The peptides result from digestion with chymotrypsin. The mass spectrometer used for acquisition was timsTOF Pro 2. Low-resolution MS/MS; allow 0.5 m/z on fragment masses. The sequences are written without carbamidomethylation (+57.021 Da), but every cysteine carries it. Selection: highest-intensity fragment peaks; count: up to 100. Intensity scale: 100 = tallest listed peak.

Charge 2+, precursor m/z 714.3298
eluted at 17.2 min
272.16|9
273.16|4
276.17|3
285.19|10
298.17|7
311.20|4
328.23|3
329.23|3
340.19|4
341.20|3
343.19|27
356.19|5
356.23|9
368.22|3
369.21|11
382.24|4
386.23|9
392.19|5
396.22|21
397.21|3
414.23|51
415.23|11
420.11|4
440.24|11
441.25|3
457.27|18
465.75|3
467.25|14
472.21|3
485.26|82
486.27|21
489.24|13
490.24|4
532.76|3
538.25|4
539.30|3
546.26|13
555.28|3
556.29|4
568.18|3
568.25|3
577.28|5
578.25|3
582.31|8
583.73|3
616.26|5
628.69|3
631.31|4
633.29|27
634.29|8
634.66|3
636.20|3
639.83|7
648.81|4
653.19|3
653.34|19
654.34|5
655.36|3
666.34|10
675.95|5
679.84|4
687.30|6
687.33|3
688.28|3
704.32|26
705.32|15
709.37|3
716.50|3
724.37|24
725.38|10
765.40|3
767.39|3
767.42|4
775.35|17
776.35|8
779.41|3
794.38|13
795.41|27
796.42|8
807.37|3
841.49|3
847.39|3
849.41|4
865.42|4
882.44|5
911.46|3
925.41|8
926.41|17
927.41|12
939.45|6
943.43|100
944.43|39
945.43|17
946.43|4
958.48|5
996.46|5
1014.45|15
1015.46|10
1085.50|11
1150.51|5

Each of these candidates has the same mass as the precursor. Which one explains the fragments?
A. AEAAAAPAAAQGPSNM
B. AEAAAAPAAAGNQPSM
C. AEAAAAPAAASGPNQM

C
The b and y ion matches total 14 for A, 14 for B and 20 for C.

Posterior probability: 0.99
Assigned peaks: 272.16 b3, 343.19 b4, 386.23 a5, 392.19 y3, 396.22 b5-H2O, 414.23 b5, 415.23 b5 13C, 457.27 a6, 467.25 b6-H2O, 472.21 y4-NH3, 485.26 b6, 486.27 b6 13C, 489.24 y4, 490.24 y4 13C, 546.26 y5, 582.31 b7, 616.26 y6-NH3, 633.29 y6, 634.29 y6 13C, 653.34 b8, 654.34 b8 13C, 687.30 y7-NH3, 704.32 y7, 724.37 b9, 725.38 b9 13C, 767.42 a10, 775.35 y8, 776.35 y8 13C, 795.41 b10, 796.42 b10 13C, 882.44 b11, 911.46 a12, 925.41 y10-H2O, 926.41 y10-NH3, 927.41 y10-NH3 13C, 939.45 b12, 943.43 y10, 944.43 y10 13C, 996.46 y11-H2O, 1014.45 y11, 1015.46 y11 13C, 1085.50 y12, 1150.51 b14